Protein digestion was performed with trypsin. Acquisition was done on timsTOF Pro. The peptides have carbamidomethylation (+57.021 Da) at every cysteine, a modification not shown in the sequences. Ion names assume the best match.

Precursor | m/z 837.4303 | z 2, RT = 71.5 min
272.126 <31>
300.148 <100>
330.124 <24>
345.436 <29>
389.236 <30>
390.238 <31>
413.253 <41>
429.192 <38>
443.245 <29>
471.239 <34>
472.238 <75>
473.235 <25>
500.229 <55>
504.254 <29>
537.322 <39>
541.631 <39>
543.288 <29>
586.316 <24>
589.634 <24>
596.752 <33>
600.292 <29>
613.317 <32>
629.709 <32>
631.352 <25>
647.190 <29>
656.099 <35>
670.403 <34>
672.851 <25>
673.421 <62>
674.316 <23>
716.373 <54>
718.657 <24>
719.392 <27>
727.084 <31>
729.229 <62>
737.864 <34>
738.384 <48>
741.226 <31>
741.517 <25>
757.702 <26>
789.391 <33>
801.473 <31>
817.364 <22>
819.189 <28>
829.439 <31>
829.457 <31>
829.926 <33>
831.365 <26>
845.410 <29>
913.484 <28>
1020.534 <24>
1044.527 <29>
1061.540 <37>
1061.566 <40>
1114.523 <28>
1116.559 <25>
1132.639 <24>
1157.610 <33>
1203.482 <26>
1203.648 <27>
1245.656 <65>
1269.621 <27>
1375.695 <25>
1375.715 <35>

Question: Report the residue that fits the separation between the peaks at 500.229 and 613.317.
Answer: The gap equals 113.088 and corresponds to leucine or isoleucine (L/I), which has a residue mass of 113.084.

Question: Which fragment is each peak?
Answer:
y3	389.236
y5	673.421
y6	801.473
y8	1061.566
y10	1245.656
b3	300.148
b4	429.192
b5	500.229
b6	613.317
b10	1114.523
y7-NH3	913.484
y8-NH3	1044.527
y9-NH3	1157.610
a5	472.238

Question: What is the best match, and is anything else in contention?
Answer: AEVEAIMEQLK(carb)ELK
Reliability: very likely, 85%
Also possible: nothing close

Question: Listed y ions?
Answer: y3, y5, y6, y8 and y10.

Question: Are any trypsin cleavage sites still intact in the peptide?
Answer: Count: 0.

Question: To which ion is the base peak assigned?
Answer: m/z 300.148 corresponds to b3, i.e. the first 3 residues (AEV), charge 1+.

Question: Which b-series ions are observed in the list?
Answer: b3, b4, b5, b6 and b10.